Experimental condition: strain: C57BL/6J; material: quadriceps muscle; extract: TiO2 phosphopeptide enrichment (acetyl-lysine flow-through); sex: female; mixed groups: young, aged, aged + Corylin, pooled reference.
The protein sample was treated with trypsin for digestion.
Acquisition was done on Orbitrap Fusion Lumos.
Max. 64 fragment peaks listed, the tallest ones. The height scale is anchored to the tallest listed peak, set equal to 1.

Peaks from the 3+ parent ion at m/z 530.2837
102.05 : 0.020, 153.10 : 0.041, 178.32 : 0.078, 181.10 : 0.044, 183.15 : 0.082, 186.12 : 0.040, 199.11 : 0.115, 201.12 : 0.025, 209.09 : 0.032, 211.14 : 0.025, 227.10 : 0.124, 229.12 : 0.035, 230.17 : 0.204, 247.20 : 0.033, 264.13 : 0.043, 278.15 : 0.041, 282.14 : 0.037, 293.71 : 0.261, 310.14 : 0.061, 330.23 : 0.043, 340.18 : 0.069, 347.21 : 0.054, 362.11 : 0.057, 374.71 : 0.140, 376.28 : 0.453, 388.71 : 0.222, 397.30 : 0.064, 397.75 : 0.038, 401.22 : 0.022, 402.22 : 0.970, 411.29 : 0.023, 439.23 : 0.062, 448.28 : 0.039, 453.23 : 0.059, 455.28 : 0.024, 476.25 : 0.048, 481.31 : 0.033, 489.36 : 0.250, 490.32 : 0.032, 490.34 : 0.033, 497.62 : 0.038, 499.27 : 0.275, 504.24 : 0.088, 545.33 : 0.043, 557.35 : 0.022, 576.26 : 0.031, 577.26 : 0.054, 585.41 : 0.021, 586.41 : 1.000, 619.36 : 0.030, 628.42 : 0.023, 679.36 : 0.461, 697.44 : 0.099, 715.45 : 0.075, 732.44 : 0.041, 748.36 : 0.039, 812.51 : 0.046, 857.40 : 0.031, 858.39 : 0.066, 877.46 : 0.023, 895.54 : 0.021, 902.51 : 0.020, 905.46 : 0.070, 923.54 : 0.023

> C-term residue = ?
K, that is, lysine.

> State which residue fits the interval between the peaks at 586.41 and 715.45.
The spacing comes out at 129.04. That corresponds to glutamate (E), residue mass 129.04.

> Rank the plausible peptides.
[+229.1629]-GDPPT[+79.9663]PEPLK[+229.1629]
P(correct): 99%

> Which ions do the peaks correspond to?
586.41 is y3 | 402.22 is b2 | 679.36 is b5-H3PO4 | 376.28 is y1 | 499.27 is b3 | 293.71 is y3++ | 489.36 is y2 | 230.17 is cleaved tag | 227.10 is int. PE | 199.11 is int. PE-CO | 697.44 is y4-H2O | 183.15 is int. PL-CO | 715.45 is y4 | 905.46 is b7-H3PO4 | 340.18 is int. EPL | 310.14 is int. DPP | 812.51 is y5 | 545.33 is y8-H3PO4++ | 448.28 is y6-H3PO4++ | 397.75 is y5-H2O++ | 497.62 is prec-H3PO4+++ | 209.09 is int. PE-H2O | 211.14 is int. PL | 895.54 is y6-H3PO4 | 102.05 is Imm-E